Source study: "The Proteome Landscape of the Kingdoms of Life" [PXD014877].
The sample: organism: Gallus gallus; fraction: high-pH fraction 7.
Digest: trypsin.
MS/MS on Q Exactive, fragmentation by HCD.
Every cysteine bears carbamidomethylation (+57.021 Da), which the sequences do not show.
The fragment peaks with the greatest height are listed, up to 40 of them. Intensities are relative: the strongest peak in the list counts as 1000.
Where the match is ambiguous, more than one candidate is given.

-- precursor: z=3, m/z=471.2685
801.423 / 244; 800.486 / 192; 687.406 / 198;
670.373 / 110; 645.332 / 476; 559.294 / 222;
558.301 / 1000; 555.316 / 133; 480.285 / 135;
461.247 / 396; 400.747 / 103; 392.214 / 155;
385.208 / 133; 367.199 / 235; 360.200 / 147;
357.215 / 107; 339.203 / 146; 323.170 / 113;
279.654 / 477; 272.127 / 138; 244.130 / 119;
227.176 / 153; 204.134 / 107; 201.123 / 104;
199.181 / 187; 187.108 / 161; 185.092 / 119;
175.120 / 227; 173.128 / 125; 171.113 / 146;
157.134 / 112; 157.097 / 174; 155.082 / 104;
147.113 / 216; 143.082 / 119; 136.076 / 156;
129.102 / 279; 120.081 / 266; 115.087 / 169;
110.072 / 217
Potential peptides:
#1 EAALILGVSPTANR (prob. 99%)
Modifications: none | Chemical formula: C61H106N18O20 | Precursor mass error: +0.4 ppm | Matched intensity: 69% | Protein: Mitochondrial import inner membrane translocase subunit TIM14 (DNAJC19, A0A8V0YQC2) | Species: Gallus gallus | Order taken from the database: E1-A3, G7-V8, A12-N13
Peak identities:
| m/z | ion |
|---|---|
| 175.120 | y1 |
| 360.200 | y3 |
| 461.247 | y4 |
| 558.301 | y5 |
| 279.654 | y5²⁺ |
| 645.332 | y6 |
| 323.170 | y6²⁺ |
| 801.423 | y8 |
| 272.127 | b3 |
| 385.208 | b4 |
| 392.214 | y8-H2O²⁺ |
| 367.199 | b4-H2O |
| 480.285 | b5-H2O |
| 244.130 | a3 |
| 357.215 | a4 |
| 115.087 | int AA-CO |
| 129.102 | int GV-CO |
| 143.082 | int AA |
| 157.097 | int GV |
| 171.113 | int LG |
| 185.092 | int SP |
| 187.108 | int VS |
| 199.181 | int LI-CO |
| 227.176 | int LI |